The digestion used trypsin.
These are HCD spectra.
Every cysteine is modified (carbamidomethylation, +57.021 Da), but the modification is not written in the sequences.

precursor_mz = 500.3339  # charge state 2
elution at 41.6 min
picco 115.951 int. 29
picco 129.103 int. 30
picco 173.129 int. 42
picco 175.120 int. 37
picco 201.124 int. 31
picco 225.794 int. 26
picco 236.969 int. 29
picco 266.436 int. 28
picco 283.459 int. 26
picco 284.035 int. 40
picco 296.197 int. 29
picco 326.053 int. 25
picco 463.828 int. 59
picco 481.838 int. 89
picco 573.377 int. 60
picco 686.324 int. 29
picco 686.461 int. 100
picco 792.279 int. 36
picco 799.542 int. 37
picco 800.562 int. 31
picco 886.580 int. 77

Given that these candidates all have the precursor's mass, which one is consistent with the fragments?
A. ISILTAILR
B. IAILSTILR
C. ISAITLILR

ISILTAILR (A).

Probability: 0.99
Annotation: 175.120 -> y1 +R | 573.377 -> y5 | 686.461 -> y6 +L | 799.542 -> y7 +I | 886.580 -> y8 +S | 201.124 -> b2 +IS | 296.197 -> b3-H2O | 173.129 -> a2